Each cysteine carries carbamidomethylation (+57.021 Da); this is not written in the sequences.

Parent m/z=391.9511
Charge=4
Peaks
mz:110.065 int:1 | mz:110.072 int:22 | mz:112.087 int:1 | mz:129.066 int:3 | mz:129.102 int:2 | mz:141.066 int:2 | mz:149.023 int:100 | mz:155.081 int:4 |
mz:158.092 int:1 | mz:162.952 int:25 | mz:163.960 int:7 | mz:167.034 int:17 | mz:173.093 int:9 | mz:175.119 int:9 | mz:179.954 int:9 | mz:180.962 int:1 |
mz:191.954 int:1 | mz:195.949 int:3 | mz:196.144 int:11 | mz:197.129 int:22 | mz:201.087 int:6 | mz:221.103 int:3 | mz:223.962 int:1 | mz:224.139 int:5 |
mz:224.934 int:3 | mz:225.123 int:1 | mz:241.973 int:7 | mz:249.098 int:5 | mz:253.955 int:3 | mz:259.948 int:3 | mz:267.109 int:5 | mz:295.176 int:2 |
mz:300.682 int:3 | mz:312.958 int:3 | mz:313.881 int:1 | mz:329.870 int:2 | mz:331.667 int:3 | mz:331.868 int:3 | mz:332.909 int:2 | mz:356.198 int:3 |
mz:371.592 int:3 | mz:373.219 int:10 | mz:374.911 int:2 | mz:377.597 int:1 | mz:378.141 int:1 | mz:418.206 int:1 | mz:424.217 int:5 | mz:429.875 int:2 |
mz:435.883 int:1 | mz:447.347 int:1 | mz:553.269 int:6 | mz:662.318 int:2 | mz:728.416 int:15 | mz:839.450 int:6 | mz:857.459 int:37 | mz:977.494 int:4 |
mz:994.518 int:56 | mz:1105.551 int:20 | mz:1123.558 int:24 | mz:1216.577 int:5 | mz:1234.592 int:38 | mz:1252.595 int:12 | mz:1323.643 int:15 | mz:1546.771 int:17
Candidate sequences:
* QLAEEHEQARPTR | 0.99
Modified residues: none; Elemental formula: C64H105N23O23; Monoisotopic mass: 1563.7754 Da; Matched intensity: 53%; Cleavages seen: 9 of 12; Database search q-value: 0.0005; Precursor neutral mass: 1563.775 Da; Order not fixed by the main ion series: Q1-L2, A9-R10, P11-T12
What each peak is: 110.072 [imm H]; 112.087 [imm R-NH3]; 158.092 [y(1)-NH3]; 173.093 [int. AE-CO]; 175.119 [y(1)]; 201.087 [int. AE]; 224.139 [b(2)-H2O]; 225.123 [b(2)-NH3]; 249.098 [int. EH-H2O]; 267.109 [int. EH]; 295.176 [b(3)-H2O]; 300.682 [y(5)++]; 331.667 [y(11)++++]; 373.219 [y(3)]; 418.206 [y(10)+++]; 424.217 [b(4)-H2O]; 662.318 [y(11)++]; 728.416 [y(6)]; 839.450 [y(7)-H2O]; 857.459 [y(7)]; 977.494 [y(8)-NH3]; 994.518 [y(8)]; 1105.551 [y(9)-H2O]; 1123.558 [y(9)]; 1234.592 [y(10)-H2O]; 1252.595 [y(10)]; 1323.643 [y(11)]

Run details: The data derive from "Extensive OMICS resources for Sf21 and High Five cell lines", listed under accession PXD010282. Species listed for the study: Spodoptera frugiperda and Trichoplusia ni. Recorded for this sample: strain: Sf21; material: cells; extract: tryptic peptides, high pH reversed-phase prefractionated; method: MaxQuant Andromeda peak list, HCD FTMS. The digestion used trypsin. Note that fragments of known charge are reported as if singly charged.